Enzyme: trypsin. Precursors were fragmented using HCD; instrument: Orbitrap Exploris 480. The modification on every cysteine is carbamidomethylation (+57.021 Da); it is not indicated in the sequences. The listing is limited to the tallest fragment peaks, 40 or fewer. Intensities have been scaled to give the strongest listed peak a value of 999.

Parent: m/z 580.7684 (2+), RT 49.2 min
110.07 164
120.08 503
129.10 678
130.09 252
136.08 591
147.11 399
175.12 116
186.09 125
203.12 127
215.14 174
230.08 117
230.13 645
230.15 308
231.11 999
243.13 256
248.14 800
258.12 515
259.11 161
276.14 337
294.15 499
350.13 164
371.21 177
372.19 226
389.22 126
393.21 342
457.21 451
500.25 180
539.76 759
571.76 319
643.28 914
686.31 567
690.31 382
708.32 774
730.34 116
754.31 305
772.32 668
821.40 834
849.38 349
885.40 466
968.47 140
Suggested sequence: QFLEGEYM(ox)K
Probability correct: 99%
Other candidates: n/a
Mods: oxidation on M8; Molecular formula: C52H77N11O17S; Theoretical neutral mass: 1159.5220 Da; Precursor mass error: +0.2 ppm; Explained intensity: 78%; Backbone bonds with an ion: 6 of 8; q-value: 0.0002; Neutral mass: 1159.522 Da
Fragment annotation:
- y1+, 147.11
- y2+, 294.15
- y3+, 457.21
- y5+, 643.28
- y6+, 772.32
- y7+, 885.40
- b2+, 276.14
- b3+, 389.22
- y1-H2O+, 129.10
- y1-NH3+, 130.09
- y2-CH4SO+, 230.15
- y3-CH4SO+, 393.21
- y6-CH4SO+, 708.32
- y6-H2O+, 754.31
- y7-CH4SO+, 821.40
- y8-CH4SO+, 968.47
- b2-H2O+, 258.12
- b2-NH3+, 259.11
- b3-H2O+, 371.21
- b3-NH3+, 372.19
- b4-H2O+, 500.25
- b6-H2O+, 686.31
- b7-H2O+, 849.38
- a2+, 248.14
- p-H2O++, 571.76
- int LE-CO, 215.14
- int LE, 243.13
- int GEY, 350.13
- immonium F, 120.08
- immonium Y, 136.08